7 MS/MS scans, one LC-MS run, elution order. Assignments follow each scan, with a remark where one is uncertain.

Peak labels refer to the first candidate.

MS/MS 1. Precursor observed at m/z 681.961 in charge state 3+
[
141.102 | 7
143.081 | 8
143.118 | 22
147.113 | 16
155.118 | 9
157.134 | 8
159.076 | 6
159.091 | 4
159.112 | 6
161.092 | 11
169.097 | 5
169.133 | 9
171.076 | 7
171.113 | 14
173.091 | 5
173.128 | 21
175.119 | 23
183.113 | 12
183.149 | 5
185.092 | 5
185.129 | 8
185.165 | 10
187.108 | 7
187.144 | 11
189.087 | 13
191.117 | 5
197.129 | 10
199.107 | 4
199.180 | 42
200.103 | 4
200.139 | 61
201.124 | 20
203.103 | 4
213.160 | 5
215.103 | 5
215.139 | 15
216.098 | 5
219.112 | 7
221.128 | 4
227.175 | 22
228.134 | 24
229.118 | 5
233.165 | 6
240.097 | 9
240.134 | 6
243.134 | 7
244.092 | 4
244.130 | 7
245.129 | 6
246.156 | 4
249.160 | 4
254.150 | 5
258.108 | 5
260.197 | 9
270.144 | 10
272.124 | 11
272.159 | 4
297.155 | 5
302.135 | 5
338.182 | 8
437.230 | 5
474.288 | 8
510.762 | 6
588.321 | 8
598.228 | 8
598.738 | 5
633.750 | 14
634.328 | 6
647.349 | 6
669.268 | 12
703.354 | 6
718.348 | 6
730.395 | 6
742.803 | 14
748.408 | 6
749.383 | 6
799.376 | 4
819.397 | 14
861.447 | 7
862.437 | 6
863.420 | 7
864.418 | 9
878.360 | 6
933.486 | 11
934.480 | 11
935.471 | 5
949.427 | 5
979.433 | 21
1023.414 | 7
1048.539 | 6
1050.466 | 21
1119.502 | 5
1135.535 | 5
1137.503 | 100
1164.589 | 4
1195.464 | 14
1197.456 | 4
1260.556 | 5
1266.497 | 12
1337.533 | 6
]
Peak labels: 175.119 [y1 +R] | 338.182 [y2 +Y] | 588.321 [y4 +HL] | 703.354 [y5 +D] | 1023.414 [y7 +C[Carbamidomethyl]C[Carbamidomethyl]] | 1195.464 [y9 +GD] | 598.228 [y9++] | 1266.497 [y10 +A] | 633.750 [y10++] | 1337.533 [y11 +A] | 669.268 [y11++] | 742.803 [y12++ +F] | 878.360 [y15++ +DGV] | 189.087 [b2 +TS] | 171.076 [b2-H2O] | 270.144 [b3-H2O] | 161.092 [a2]
Peptide: TSVDGVFAAGDC[Carbamidomethyl]C[Carbamidomethyl]DHLYR picked at isotope +1 (confidence 0.99)
Chemical formula: C85H127N25O30S2
Protein match: Thioredoxin reductase (GL50803_009827, E2RU27)
Protein positions: 273-290
Protein's organism: Giardia intestinalis
Precursor neutral mass: 2042.861 Da (M+1 peak)

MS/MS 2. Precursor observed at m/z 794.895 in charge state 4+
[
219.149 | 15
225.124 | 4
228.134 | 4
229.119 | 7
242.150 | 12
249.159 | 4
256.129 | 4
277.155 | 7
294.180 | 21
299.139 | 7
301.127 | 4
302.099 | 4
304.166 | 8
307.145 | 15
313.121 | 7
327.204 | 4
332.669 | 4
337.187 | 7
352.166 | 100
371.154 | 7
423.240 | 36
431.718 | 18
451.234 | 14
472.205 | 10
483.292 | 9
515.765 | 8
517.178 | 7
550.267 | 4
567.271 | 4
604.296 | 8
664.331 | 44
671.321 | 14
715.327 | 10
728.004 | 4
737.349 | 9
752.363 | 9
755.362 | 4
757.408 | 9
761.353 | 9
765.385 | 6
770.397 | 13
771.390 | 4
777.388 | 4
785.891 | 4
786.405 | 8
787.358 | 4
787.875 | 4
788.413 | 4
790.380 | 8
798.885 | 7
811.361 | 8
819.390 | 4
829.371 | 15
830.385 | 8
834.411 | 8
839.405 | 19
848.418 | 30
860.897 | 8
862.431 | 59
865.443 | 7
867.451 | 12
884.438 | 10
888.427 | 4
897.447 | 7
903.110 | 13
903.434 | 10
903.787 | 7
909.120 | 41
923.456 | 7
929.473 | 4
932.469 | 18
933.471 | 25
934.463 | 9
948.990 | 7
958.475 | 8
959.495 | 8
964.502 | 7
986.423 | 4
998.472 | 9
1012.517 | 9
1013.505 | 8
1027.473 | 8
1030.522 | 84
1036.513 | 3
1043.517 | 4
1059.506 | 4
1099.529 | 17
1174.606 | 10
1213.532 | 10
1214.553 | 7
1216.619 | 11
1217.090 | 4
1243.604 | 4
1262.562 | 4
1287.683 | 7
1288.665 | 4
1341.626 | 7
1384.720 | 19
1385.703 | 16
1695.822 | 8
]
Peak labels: 294.180 [y2 +FK] | 567.271 [y5 +ASD] | 664.331 [y6 +P] | 332.669 [y6++] | 765.385 [y7 +T] | 862.431 [y8 +P] | 431.718 [y8++] | 933.471 [y9 +A] | 1030.522 [y10 +P] | 515.765 [y10++] | 1216.619 [y12 +SV] | 1384.720 [y14 +PA] | 948.990 [y19++] | 909.120 [y27+++] | 352.166 [b3 +FGF] | 451.234 [b4 +V] | 277.155 [y2-NH3] | 1012.517 [y10-H2O] | 1013.505 [y10-NH3] | 1262.562 [b12-NH3] | 423.240 [a4] | 256.129 [internal-PAS] | 304.166 [internal-GFV] | 371.154 [internal-PASD] | 472.205 [internal-PASTD]
Peptide: FGFVPASTDDKNPTGEKPASVPAPTPASDFK picked at isotope +1 (confidence 0.90)
Chemical formula: C143H215N35O47
Protein match: Uncharacterized protein (GL50803_0014213, A8B470)
Protein positions: 22-52
Protein's organism: Giardia intestinalis
Precursor neutral mass: 3175.551 Da (M+1 peak)

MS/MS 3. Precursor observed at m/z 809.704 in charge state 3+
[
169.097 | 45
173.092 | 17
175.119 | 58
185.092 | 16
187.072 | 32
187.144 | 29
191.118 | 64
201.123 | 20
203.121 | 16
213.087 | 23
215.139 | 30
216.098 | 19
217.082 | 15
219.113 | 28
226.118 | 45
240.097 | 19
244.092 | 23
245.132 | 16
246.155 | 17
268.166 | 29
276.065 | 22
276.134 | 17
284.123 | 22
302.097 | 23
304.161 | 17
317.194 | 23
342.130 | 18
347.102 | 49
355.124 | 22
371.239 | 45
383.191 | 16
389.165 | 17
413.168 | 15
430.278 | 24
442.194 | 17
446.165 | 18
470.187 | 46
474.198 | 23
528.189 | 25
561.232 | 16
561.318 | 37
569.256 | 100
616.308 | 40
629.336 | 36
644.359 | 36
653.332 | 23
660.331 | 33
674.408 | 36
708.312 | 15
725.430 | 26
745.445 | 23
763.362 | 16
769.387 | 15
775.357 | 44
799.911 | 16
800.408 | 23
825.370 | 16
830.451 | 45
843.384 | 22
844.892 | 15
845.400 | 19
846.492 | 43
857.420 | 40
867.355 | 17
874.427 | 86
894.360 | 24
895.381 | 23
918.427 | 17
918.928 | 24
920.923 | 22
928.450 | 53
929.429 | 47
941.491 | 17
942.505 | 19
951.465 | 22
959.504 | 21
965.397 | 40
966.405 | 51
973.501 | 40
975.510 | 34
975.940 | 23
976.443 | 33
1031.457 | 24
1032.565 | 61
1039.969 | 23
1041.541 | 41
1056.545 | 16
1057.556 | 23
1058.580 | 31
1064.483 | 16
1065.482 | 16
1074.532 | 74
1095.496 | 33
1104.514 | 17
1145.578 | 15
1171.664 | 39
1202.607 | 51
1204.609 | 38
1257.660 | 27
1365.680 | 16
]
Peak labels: 175.119 [y1 +R] | 371.239 [y3 +PV] | 644.359 [y5 +C[Carbamidomethyl]I] | 830.451 [y7 +SV] | 959.504 [y8 +E] | 1074.532 [y9 +D] | 1202.607 [y10 +K] | 1365.680 [y11 +Y] | 763.362 [y12++ +C[Carbamidomethyl]] | 844.892 [y13++ +Y] | 918.427 [y14++ +F] | 975.940 [y15++ +D] | 1039.969 [y16++ +Q] | 219.113 [b2 +AF] | 941.491 [y8-H2O] | 1031.457 [y16-NH3++] | 1095.496 [y17-NH3++] | 191.118 [a2] | 845.400 [y13++ iso1] | 918.928 [y14++ iso1] | 976.443 [y15++ iso1]
Peptide: AFQQDFYC[Carbamidomethyl]YKDESVC[Carbamidomethyl]IPVR picked at isotope +2 (confidence 0.99)
Chemical formula: C108H157N27O33S2
Protein match: Cathepsin L (GL50803_0014983, A8BWI4)
Protein positions: 152-170
Protein's organism: Giardia intestinalis
Precursor neutral mass: 2426.090 Da (M+2 peak)
Probable second peptide in the scan: DADPAVPDEADQGATVVDNIEER (3+), giving 187.072 [b2] | 302.097 [b3] | 304.161 [y2] | 470.187 [b5] | 569.256 [b6] | 660.331 [y5] | 775.357 [y6] | 874.427 [y7] | 973.501 [y8] | 1145.578 [y10]

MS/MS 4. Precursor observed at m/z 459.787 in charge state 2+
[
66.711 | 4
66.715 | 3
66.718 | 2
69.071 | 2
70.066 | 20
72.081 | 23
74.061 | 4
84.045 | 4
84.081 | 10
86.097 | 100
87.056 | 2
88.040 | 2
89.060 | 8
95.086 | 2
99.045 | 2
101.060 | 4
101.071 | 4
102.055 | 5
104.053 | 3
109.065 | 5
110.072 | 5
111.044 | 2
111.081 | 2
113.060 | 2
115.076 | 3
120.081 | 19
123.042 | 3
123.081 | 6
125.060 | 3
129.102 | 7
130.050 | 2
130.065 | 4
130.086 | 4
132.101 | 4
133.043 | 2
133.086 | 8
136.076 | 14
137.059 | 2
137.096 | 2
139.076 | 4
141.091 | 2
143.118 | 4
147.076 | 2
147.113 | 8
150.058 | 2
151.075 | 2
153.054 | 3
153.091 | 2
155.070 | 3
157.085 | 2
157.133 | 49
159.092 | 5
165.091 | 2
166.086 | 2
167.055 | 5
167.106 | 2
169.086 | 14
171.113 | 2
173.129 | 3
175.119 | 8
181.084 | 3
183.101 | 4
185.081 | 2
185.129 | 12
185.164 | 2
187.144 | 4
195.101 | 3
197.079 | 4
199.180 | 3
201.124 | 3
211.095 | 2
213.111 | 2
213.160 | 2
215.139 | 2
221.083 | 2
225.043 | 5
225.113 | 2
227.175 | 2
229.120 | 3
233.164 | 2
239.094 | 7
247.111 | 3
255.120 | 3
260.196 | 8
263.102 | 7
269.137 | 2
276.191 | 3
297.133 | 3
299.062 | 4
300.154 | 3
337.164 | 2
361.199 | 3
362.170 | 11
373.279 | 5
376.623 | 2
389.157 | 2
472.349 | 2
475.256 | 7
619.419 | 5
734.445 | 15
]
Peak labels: 147.113 [y1 +K] | 260.196 [y2 +L] | 373.279 [y3 +I] | 472.349 [y4 +V] | 619.419 [y5 +F] | 734.445 [y6 +D] | 185.129 [b2 +AL] | 300.154 [b3 +D] | 129.102 [y1-H2O] | 130.086 [y1-NH3] | 157.133 [a2] | 185.164 [internal-VI-CO] | 199.180 [internal-IL-CO] | 201.124 [internal-LD-CO] | 213.160 [internal-VI] | 227.175 [internal-IL] | 229.120 [internal-LD] | 263.102 [internal-DF] | 362.170 [internal-DFV] | 475.256 [internal-LDFV] | 72.081 [imm(V)] | 84.081 [imm(K-NH3)] | 86.097 [imm(L/I)] | 88.040 [imm(D)] | 120.081 [imm(F)]
Peptide: ALDFVILK (confidence 0.85)
Chemical formula: C45H75N9O11
Protein match: Thioredoxin (GL50803_0024979, A8B2S0)
Protein positions: 107-114
Protein's organism: Giardia intestinalis
Precursor neutral mass: 917.559 Da

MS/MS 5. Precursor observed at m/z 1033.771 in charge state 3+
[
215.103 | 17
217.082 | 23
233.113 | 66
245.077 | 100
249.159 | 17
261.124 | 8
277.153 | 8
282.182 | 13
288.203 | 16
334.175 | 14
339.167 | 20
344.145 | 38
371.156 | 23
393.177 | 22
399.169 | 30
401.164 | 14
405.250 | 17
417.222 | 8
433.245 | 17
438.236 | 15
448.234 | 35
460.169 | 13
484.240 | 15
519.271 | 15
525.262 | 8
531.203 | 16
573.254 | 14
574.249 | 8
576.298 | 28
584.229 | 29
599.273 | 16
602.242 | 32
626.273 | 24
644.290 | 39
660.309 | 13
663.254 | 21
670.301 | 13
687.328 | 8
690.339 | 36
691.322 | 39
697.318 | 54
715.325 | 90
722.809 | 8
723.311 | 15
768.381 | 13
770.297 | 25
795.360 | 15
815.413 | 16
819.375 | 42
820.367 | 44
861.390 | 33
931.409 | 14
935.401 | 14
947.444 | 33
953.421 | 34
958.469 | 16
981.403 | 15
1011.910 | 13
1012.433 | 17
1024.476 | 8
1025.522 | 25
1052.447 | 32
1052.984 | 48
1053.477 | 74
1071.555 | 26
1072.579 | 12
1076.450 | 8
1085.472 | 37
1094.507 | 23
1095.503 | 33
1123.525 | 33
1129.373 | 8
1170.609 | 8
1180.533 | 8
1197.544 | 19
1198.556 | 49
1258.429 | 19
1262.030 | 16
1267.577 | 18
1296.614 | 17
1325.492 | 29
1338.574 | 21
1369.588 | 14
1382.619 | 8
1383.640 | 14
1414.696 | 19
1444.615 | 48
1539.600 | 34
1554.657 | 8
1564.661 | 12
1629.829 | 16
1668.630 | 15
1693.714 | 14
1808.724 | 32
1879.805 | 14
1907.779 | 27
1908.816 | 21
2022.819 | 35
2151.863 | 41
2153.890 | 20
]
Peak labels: 288.203 [y2 +IR] | 448.234 [y3 +C[Carbamidomethyl]] | 519.271 [y4 +A] | 576.298 [y5 +G] | 690.339 [y6 +N] | 819.375 [y7 +E] | 947.444 [y8 +Q] | 1094.507 [y9 +F] | 1338.574 [y11 +DE] | 1554.657 [y13 +SE] | 277.153 [b2 +IY] | 334.175 [b3 +G] | 433.245 [b4 +V] | 1197.544 [b11] | 1296.614 [b12 +V] | 1383.640 [b13 +S] | 249.159 [a2] | 405.250 [a4] | 1095.503 [y9 iso1] | 1198.556 [b11 iso1]
Peptide: IYGVLC[Carbamidomethyl]SSSTEVSC[Carbamidomethyl]SEDEFQENGAC[Carbamidomethyl]IR picked at isotope +2 (confidence 0.90)
Chemical formula: C126H197N35O50S3
Protein match: High cysteine membrane protein Group 5 (GL50803_0016716, A8BE83)
Protein positions: 302-328
Protein's organism: Giardia intestinalis
Precursor neutral mass: 3098.291 Da (M+2 peak)

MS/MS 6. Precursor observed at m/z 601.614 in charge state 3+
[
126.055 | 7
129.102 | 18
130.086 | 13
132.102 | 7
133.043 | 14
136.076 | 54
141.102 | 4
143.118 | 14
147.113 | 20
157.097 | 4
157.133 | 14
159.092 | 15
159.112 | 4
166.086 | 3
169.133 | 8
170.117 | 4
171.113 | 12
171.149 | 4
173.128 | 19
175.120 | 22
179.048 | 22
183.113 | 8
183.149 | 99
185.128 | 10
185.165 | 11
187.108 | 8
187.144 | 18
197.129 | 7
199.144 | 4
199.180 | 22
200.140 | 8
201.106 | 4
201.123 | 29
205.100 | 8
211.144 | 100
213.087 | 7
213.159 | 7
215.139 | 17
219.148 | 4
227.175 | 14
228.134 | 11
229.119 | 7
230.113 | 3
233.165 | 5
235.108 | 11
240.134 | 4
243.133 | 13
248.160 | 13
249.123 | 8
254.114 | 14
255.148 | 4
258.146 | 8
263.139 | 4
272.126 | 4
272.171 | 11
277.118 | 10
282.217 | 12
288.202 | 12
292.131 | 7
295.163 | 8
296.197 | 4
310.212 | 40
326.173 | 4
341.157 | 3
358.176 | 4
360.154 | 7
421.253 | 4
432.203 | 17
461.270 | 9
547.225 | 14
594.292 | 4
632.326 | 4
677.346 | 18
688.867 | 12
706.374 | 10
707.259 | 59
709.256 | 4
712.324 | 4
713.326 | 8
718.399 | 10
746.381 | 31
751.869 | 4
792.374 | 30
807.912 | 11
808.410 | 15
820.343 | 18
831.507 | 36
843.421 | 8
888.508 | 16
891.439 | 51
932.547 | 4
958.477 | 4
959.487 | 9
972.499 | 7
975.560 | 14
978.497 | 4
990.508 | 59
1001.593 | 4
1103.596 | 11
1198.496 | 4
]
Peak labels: 175.120 [y1 +R] | 272.171 [y2 +P] | 432.203 [y3 +C[Carbamidomethyl]] | 547.225 [y4 +D] | 707.259 [y5 +C[Carbamidomethyl]] | 820.343 [y6 +I] | 1198.496 [y10] | 277.118 [b2 +FE] | 255.148 [y2-NH3] | 360.154 [b3-H2O] | 249.123 [a2] | 133.043 [imm(C(cam))]
Peptide: FETLLSSGFIC[Carbamidomethyl]DC[Carbamidomethyl]PR picked at isotope +1 (confidence 0.90)
Chemical formula: C78H120N20O25S2
Protein match: High cysteine membrane protein Group 1 (GL50803_0016318, A8BEV3)
Protein positions: 40-54
Protein's organism: Giardia intestinalis
Precursor neutral mass: 1801.820 Da (M+1 peak)

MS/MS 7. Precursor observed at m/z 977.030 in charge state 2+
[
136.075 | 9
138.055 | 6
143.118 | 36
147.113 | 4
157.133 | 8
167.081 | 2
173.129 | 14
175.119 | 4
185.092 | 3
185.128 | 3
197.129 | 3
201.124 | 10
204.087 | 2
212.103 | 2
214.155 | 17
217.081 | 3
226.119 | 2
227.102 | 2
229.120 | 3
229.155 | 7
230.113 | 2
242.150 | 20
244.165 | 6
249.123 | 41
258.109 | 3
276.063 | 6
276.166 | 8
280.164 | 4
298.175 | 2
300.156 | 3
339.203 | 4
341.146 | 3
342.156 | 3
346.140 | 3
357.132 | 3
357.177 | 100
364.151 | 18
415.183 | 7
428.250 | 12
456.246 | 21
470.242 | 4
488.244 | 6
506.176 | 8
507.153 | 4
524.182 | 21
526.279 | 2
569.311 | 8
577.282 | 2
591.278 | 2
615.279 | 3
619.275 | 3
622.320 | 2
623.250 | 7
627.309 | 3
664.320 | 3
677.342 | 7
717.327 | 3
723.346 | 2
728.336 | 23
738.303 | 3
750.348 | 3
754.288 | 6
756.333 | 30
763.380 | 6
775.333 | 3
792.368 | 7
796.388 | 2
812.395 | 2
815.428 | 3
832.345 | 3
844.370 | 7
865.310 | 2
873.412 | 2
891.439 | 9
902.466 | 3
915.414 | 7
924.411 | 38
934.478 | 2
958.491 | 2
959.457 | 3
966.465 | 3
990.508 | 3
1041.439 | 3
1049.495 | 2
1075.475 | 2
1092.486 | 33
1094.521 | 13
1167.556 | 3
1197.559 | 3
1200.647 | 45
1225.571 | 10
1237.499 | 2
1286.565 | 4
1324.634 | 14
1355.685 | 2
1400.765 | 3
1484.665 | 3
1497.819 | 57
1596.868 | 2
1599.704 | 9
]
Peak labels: 147.113 [y1 +K] | 677.342 [y6] | 792.368 [y7 +D] | 891.439 [y8 +V] | 990.508 [y9 +V] | 1200.647 [y11 +PL] | 1400.765 [y13 +SI] | 1497.819 [y14 +P] | 1596.868 [y15 +V] | 242.150 [b2 +[Carbamidomethyl]-IA] | 357.177 [b3 +D] | 456.246 [b4 +V] | 622.320 [b6-H2O] | 143.118 [a1] | 214.155 [a2] | 428.250 [a4] | 280.164 [internal-PSI-H2O] | 298.175 [internal-PSI]
Peptide: [Carbamidomethyl]-IADVPSIPLVVDTDNVTK (confidence 0.75)
Precursor neutral mass: 1952.045 Da

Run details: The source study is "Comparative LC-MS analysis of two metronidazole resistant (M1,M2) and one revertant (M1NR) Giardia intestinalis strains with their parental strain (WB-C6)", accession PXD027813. The sample is from Giardia lamblia ATCC 50803. Proteomic comparison of two UV-mutagenesis-derived, in vitro selected metronidazole-resistant Giardia intestinalis lines (M1, M2) and a spontaneous sensitive revertant (M1NR) with their parental line WB-C6, to find changes underlying metronidazole resistance. Four replicates per line were grown without metronidazole; M1 was also grown with 20 µM metronidazole. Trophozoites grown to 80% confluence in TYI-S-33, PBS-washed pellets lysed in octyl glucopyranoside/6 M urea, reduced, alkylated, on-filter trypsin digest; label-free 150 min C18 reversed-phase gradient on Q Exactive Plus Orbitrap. Proteolysis: trypsin. Measured on Q Exactive Plus (HCD).